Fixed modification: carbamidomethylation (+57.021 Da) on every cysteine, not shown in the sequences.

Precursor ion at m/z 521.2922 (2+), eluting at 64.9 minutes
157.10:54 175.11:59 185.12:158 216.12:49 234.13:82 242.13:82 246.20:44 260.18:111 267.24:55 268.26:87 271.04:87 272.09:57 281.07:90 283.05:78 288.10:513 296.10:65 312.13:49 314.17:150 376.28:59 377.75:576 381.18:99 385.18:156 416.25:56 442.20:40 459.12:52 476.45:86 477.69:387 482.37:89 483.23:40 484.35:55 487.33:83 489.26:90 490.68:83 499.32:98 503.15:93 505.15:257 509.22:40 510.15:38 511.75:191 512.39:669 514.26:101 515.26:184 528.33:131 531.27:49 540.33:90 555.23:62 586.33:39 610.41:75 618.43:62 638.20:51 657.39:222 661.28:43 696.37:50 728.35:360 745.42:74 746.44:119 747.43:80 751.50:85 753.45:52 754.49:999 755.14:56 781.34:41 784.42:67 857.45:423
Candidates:
- WTPAVAAAVR, 98%
Mass error: -6.6 ppm
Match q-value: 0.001
From protein: Uncharacterized protein (AB1Y20_018837, A0AB34JSH0)
Residues: 312-321
Order taken from the database: W1-T2, A7-V9
Marked peaks:
  175.11 y1
  416.25 y4
  487.33 y5
  586.33 y6
  657.39 y7
  754.49 y8
  377.75 y8++
  288.10 b2
  385.18 b3
  555.23 b5
  157.10 y1-H2O
  260.18 a2
  512.39 precursor-H2O++

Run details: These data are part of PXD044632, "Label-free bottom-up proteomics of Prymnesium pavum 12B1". Sample organism: Prymnesium parvum. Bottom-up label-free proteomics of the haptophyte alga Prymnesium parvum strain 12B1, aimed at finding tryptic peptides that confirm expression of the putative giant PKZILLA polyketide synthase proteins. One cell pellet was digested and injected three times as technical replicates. Sample conditions: strain: 12B1; material: lyophilized cell pellet; extract: tryptic peptides (urea/SDS lysate). Proteins were cut into peptides with trypsin. The peptide ions were fragmented by CID; the mass spectrometer was Orbitrap Fusion. Low-resolution MS/MS; allow 0.5 m/z on fragment masses.